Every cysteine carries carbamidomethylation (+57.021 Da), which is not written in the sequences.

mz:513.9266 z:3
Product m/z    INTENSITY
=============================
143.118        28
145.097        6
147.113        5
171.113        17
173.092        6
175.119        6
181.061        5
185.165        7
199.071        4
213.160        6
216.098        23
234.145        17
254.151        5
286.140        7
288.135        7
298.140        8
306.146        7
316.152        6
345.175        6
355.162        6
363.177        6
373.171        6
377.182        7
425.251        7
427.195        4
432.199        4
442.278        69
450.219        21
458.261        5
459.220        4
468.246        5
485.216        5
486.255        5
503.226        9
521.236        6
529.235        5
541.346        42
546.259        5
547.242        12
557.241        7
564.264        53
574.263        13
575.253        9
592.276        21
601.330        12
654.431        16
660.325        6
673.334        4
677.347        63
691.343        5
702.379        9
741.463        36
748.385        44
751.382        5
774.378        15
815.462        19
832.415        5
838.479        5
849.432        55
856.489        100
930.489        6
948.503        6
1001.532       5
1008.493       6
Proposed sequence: SQFSAAVTALNSESK (99%)
PTMs: none | Calculated mass: 1538.7577 Da | Precursor error: +0.2 ppm | Share of listed intensity explained: 50% | Cleavages seen: 10 of 14 | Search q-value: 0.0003
Matched peaks: 143.118 = int(AV-CO), 147.113 = y1, 171.113 = int(AV), 173.092 = y3-H2O++, 199.071 = b2-NH3, 216.098 = b2, 234.145 = y2, 288.135 = int(FSA-H2O), 306.146 = int(FSA), 345.175 = y3-H2O, 377.182 = int(FSAA), 450.219 = y4, 503.226 = b5-H2O, 521.236 = b5, 547.242 = y5-NH3, 564.264 = y5, 574.263 = b6-H2O, 592.276 = b6, 660.325 = y6-NH3, 673.334 = b7-H2O, 677.347 = y6, 691.343 = b7, 748.385 = y7, 774.378 = b8-H2O, 849.432 = y8, 930.489 = y9-H2O, 948.503 = y9, 1001.532 = y10-H2O

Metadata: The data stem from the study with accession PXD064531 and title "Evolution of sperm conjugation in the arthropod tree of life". Sample conditions: organism: Cuerna striata; material: spermatostyles (pooled from several males); extract: SDS-PAGE gel slice, in-gel tryptic digest; fraction: gel slice 2. The digesting enzyme was trypsin. MS used: Orbitrap Fusion Lumos.